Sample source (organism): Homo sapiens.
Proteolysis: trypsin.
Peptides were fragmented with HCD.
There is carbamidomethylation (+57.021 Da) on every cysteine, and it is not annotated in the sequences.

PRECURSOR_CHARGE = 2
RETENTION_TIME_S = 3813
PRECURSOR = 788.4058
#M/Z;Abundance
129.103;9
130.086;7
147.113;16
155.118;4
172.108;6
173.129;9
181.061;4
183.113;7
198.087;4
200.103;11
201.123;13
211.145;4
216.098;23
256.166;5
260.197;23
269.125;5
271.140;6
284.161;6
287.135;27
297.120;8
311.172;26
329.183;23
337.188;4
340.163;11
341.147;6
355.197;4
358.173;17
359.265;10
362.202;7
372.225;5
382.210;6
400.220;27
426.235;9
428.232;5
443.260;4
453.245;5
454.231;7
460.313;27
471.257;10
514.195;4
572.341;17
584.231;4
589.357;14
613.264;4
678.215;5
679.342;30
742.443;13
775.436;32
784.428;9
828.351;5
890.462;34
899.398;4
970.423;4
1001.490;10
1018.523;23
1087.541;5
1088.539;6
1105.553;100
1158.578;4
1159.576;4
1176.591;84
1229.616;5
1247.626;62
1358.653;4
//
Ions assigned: 129.103 y1-H2O, 130.086 y1-NH3, 147.113 y1, 172.108 QA-CO internal, 173.129 a2, 183.113 b2-H2O, 198.087 SQ-H2O internal, 200.103 QA internal, 201.123 b2, 216.098 SQ internal, 260.197 y2, 269.125 SQA-H2O internal, 271.140 QAA internal, 287.135 SQA internal, 311.172 b3-H2O, 329.183 b3, 358.173 SQAA internal, 359.265 y3, 372.225 a4, 382.210 b4-H2O, 400.220 b4, 443.260 a5, 453.245 b5-H2O, 454.231 b5-NH3, 460.313 y4, 471.257 b5, 589.357 y5, 679.342 y12-H2O²⁺, 775.436 y6, 890.462 y7, 970.423 b9-NH3, 1001.490 y8-NH3, 1018.523 y8, 1087.541 y9-H2O, 1088.539 y9-H2O 13C, 1105.553 y9, 1158.578 y10-H2O, 1159.576 y10-H2O 13C, 1176.591 y10, 1229.616 y11-H2O, 1247.626 y11, 1358.653 y12-NH3
Peptide: LSQAASQDWETVLK (0.99)
PTMs: none
Chemical formula: C69H110N18O24
Calculated monoisotopic mass: 1574.7940 Da
Precursor error: +1.9 ppm
Observed mass: 1574.797 Da
Stretches of unproven order: L1-S2